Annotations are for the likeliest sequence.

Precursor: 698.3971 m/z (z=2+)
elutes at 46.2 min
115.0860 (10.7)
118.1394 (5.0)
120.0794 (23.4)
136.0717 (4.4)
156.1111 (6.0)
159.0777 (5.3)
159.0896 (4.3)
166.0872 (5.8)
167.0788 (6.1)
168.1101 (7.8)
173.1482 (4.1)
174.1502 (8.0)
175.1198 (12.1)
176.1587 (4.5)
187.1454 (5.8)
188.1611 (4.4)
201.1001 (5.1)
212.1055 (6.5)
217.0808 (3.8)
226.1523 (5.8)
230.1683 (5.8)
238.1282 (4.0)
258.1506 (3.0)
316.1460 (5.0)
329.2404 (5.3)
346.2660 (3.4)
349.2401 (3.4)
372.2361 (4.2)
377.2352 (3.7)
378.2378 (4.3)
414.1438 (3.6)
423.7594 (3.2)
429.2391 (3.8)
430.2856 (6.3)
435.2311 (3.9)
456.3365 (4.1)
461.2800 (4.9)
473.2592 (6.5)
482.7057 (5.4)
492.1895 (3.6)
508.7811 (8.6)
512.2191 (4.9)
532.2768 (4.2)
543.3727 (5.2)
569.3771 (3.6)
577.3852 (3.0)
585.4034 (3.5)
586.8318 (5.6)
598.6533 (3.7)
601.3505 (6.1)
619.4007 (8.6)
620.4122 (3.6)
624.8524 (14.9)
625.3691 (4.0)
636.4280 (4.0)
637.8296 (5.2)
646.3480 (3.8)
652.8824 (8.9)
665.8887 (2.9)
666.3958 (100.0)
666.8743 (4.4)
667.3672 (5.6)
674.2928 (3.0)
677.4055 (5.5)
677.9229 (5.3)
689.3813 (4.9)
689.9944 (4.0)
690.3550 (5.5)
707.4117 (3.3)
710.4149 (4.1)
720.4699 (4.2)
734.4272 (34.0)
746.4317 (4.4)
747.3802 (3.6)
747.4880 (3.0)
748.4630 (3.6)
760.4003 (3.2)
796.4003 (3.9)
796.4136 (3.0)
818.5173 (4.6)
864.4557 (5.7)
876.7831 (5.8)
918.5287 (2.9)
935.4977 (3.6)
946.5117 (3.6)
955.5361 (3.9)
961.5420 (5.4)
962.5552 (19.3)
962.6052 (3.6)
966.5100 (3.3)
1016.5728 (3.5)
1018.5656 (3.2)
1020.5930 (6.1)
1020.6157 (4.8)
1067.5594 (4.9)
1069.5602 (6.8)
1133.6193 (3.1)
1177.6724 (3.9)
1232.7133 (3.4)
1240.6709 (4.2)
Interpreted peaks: y1 175.1198 | y3 435.2311 | y6 796.4003 | y8 966.5100 | y9 1067.5594 | b1 329.2404 | b2 430.2856 | b3 543.3727 | b7 961.5420 | parent-CH4SO^2 666.3958 | parent-H2O^2 689.3813 | imm F 120.0794
Best match: (tmt)-VTLGFVDLM(ox)R
Confidence: toss-up
Observed mass: 1394.780 Da

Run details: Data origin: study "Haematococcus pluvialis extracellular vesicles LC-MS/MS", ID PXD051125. The study profiles the proteins of extracellular vesicles isolated from the culture medium of the microalga Haematococcus pluvialis at three growth stages (green vegetative motile, green nonmotile, red nonmotile cyst), grown under high light and sodium acetate stress. Two biological replicates per stage were TMT-labelled, pooled, and fractionated by HPLC before LC-MS/MS. Enzymatic digestion was performed using trypsin.